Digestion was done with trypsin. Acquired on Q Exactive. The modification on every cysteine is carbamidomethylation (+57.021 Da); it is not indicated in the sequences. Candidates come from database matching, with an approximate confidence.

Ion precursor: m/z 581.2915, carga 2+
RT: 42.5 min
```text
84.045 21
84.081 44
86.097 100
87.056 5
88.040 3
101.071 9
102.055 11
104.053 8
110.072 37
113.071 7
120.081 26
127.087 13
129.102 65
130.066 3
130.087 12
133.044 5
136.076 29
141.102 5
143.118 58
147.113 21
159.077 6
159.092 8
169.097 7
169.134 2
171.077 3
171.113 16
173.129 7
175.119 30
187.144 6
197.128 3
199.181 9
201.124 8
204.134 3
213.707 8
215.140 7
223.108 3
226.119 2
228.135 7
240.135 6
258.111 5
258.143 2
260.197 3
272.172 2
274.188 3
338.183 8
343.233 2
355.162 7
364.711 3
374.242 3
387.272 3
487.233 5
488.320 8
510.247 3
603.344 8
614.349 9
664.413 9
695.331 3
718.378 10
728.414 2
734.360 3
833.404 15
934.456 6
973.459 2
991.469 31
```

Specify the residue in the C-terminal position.
That is arginine (R).

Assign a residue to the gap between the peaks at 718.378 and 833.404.
The match is aspartate (D): gap 115.026, residue mass 115.027.

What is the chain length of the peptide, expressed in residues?
The peptide is 11 residues long.

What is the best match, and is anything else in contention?
GIGTDDDTLVR
Match probability: 0.99

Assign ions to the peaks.
175.119 y1
274.188 y2
387.272 y3
488.320 y4
603.344 y5
718.378 y6
833.404 y7
934.456 y8
991.469 y9
171.113 b2
228.135 b3
973.459 y9-H2O
487.233 y9-H2O++
143.118 a2
86.097 L/I immonium
88.040 D immonium

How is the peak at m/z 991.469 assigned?
For m/z 991.469, the assignment is y9: the last 9 residues (GTDDDTLVR), charge 1+.

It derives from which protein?
Annexin (DPMN_080301, A0A9D3YUU3), residues 717 to 727 (not unique: other genes encoding it, 1).

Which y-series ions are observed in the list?
y1, y2, y3, y4, y5, y6, y7, y8 and y9.